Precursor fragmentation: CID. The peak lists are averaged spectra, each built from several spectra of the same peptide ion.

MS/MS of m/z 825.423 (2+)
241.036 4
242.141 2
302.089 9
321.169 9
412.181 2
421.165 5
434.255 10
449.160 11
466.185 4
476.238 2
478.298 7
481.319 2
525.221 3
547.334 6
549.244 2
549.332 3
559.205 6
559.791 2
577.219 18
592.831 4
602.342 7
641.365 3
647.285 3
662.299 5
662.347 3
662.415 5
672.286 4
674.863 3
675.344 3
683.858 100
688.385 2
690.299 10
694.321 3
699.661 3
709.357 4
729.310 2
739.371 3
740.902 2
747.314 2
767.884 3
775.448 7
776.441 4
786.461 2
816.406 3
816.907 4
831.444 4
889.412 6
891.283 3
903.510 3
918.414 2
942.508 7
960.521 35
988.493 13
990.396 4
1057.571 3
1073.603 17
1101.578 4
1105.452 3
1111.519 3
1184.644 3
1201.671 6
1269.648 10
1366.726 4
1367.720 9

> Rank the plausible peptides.
ADDFQIGQDLLLSSK [confident]

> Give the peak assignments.
y3 321.169, y4 434.255, y5 547.334, y7 775.448, y8 903.510, y9 960.521, y10 1073.603, y11 1201.671, y12^2+ 674.863, b3 302.089, b4 449.160, b5 577.219, b6 690.299, b7 747.314, b9 990.396, y9-18 942.508, y11-17 1184.644, y11-17^2+ 592.831, b5-18 559.205, b6-18 672.286, b7-18 729.310, a4 421.165, a6 662.299, precursor-18^2+ 816.406, precursor-17^2+ 816.907, internal QI 242.141, y7 iso1 776.441